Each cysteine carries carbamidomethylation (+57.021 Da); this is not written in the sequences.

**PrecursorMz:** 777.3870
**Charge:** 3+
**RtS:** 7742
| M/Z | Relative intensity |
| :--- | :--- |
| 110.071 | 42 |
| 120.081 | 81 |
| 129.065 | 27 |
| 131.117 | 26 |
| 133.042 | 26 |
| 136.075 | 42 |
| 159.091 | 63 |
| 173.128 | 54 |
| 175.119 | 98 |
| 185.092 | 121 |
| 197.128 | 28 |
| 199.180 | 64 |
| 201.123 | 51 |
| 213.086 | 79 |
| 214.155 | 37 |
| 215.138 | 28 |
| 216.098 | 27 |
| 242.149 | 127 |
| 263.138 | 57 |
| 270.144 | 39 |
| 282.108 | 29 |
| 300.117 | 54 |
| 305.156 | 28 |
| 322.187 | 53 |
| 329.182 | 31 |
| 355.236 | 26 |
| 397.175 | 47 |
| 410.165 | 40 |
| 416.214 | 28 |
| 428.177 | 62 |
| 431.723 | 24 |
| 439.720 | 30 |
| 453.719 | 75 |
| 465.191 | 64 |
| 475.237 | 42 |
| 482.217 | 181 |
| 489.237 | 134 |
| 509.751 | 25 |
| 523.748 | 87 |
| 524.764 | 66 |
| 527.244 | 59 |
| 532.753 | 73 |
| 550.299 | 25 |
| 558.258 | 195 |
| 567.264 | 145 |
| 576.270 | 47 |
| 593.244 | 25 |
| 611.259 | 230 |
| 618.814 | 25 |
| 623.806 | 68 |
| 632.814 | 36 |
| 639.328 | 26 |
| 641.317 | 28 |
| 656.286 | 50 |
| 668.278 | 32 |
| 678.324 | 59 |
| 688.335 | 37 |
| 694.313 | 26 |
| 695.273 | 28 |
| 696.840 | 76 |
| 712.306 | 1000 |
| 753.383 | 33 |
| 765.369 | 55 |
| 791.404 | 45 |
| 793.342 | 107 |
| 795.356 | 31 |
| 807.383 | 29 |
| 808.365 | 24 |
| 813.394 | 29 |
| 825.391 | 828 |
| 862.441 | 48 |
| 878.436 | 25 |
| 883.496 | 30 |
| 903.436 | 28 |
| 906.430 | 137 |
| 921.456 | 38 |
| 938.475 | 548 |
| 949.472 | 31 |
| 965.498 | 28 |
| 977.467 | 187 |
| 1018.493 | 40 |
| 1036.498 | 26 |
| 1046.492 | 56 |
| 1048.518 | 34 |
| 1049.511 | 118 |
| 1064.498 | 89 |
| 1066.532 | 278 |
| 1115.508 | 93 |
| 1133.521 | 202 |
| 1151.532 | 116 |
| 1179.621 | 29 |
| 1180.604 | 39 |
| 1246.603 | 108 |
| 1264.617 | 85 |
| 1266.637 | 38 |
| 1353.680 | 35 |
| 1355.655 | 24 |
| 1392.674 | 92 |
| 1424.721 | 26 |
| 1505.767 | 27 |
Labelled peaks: 175.119: y1; 322.187: y2; 482.217: y3; 611.259: y4; 712.306: y5; 825.391: y6; 938.475: y7; 1066.532: y8; 1179.621: y9; 1353.680: y11; 1424.721: y12; 213.086: b2; 300.117: b3; 428.177: b4; 527.244: b5; 656.286: b6; 793.342: b7; 397.175: b7^2; 906.430: b8; 453.719: b8^2; 977.467: b9; 489.237: b9^2; 1064.498: b10; 532.753: b10^2; 1151.532: b11; 576.270: b11^2; 1264.617: b12; 632.814: b12^2; 1392.674: b13; 696.840: b13^2; 1505.767: b14; 753.383: b14^2; 465.191: y3-17; 593.244: y4-18; 695.273: y5-17; 807.383: y6-18; 808.365: y6-17; 921.456: y7-17; 1048.518: y8-18; 1049.511: y8-17; 524.764: y8-18^2; 282.108: b3-18; 410.165: b4-18; 1046.492: b10-18; 523.748: b10-18^2; 1133.521: b11-18; 567.264: b11-18^2; 1246.603: b12-18; 623.806: b12-18^2; 185.092: a2; 878.436: a8; 949.472: a9; 1036.498: a10; 173.128: int SL-28; 197.128: int IT-18; 201.123: int SL; 214.155: int LQ-28; 215.138: int IT; 216.098: int SQ; 242.149: int LQ; 329.182: int SLQ; 355.236: int LQL; 416.214: int SSLQ; 110.071: imm. H; 120.081: imm. F; 133.042: imm. C(cam)
Top candidate: DPSQVEHLASSLQLITECFR 0.99
Modifications: only the fixed ones
Theoretical neutral mass: 2329.1372 Da
Explained intensity: 83%
Backbone bonds with an ion: 18 of 19
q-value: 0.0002
Source protein: Ataxin-10 (Atxn10, P28658)
Organism: Mus musculus

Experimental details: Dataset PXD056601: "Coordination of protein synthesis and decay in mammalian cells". Sample from Mus musculus. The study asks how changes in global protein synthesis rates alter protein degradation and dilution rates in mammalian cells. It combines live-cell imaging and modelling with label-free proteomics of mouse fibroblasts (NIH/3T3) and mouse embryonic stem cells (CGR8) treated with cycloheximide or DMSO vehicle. The protein sample was treated with trypsin for digestion. The spectra come from Orbitrap Exploris 480, and fragmentation was by HCD.